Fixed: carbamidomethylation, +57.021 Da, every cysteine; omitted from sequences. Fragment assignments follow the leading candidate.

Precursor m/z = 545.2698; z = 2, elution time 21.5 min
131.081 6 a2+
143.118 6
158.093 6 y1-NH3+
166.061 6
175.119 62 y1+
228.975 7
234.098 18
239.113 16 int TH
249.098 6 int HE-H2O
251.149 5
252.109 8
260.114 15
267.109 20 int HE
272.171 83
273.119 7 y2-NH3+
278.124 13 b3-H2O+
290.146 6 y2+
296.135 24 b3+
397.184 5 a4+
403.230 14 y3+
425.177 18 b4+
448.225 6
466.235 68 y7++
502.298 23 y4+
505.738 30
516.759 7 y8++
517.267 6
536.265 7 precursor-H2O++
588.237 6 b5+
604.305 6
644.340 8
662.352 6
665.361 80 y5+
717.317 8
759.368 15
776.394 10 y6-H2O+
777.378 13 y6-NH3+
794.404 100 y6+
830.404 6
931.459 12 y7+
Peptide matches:
* GTHEYVIDR, 0.99
Mass error: -0.0 ppm
Matched intensity: 69%
Cleavages seen: 8 of 8
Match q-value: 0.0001
Measured neutral mass: 1088.525 Da
Order not fixed by the main ion series: none

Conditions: The sample: organism: Metallosphaera javensis; material: whole cells; treatment: none (host monoculture). Cleaved with trypsin. The mass spectrometer used was Orbitrap Exploris 480, with HCD as the fragmentation method.